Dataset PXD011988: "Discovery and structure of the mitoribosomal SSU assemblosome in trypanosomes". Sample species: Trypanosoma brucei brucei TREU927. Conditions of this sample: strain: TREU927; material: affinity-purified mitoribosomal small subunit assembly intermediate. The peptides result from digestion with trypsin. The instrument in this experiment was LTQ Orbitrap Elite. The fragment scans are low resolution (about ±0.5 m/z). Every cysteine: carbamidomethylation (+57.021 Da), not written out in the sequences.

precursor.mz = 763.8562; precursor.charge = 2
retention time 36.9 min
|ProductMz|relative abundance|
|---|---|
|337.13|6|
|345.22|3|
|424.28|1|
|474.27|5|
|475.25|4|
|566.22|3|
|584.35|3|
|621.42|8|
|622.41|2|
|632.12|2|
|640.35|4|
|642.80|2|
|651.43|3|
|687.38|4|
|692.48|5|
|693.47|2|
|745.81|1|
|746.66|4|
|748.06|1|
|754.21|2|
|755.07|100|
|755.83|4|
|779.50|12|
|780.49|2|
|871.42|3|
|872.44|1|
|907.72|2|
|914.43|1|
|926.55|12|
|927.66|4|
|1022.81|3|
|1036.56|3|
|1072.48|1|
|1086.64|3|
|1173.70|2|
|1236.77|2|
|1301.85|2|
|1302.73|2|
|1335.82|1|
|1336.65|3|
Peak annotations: y3 +AVR 345.22 | y4 +E 474.27 | y5 +F 621.42 | y6 +A 692.48 | y7 +S 779.50 | y8 +F 926.55 | y9 +C 1086.64 | y11(2+) +QS 651.43 | b3-17 337.13 | b4-17 424.28 | b5-17 584.35 | b9-17 1036.56 | prec-18(2+) 755.07 | y5 13C 622.41 | y6 13C 693.47 | y7 13C 780.49 | y8 13C 927.66
Shortlist: {"QPQSCFSAFEAVR": 0.99}
PTMs: only the fixed ones | Calculated monoisotopic mass: 1525.6984 Da | Mass error: -0.3 ppm | Share of listed intensity explained: 76% | Cleavages seen: 8 of 12 | Neutral mass: 1525.698 Da | Order not fixed by the main ion series: Q1-P2, Q3-S4, A11-R13